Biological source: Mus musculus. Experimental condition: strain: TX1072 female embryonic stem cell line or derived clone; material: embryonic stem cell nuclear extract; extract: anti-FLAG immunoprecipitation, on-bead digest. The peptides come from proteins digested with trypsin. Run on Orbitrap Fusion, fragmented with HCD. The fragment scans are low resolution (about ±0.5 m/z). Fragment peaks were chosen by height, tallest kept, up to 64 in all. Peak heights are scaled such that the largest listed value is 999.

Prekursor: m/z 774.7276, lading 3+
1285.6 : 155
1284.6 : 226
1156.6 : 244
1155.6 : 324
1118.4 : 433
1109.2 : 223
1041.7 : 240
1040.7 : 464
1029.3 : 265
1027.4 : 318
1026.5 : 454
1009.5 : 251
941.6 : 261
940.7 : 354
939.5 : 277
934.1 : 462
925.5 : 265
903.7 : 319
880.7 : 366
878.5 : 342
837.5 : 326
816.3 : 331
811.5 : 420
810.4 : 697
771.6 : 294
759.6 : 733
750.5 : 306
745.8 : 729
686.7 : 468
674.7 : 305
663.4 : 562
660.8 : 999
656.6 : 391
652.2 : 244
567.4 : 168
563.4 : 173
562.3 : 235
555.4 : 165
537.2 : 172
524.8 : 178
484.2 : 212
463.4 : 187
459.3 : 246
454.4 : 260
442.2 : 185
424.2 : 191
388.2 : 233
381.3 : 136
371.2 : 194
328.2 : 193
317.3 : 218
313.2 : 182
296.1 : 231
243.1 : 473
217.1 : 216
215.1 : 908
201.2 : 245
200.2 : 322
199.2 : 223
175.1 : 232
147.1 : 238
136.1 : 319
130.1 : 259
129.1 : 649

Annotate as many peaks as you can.
147.1 (y1 +K), 317.3 (y3 +AV), 388.2 (y4 +A), 459.3 (y5 +A), 562.3 (y6 +C), 663.4 (y7 +T), 810.4 (y8 +F), 939.5 (y9 +E), 1026.5 (y10 +S), 1155.6 (y11 +E), 1284.6 (y12 +E), 1040.7 (y19(2+)), 243.1 (b2 +EI), 442.2 (b4 +AQ), 555.4 (b5 +L), 925.5 (b8 +KNQ), 463.4 (b8(2+)), 129.1 (y1-18), 371.2 (y4-17), 1009.5 (y10-17), 296.1 (b3-18), 424.2 (b4-18), 537.2 (b5-18), 215.1 (a2), 811.5 (y8 13C), 1027.4 (y10 13C), 1156.6 (y11 13C), 1285.6 (y12 13C)

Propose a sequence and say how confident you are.
EIAQLKNQLEESEFTCAAAVK [confident, 99%]

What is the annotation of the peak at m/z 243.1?
The identity of the m/z 243.1 peak is b2: the first 2 residues (EI), charge 1+.

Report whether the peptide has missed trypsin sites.
1, namely after K6.

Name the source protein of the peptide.
Unconventional myosin-XVIIIa (Myo18a, Q9JMH9), residues 1680 to 1700.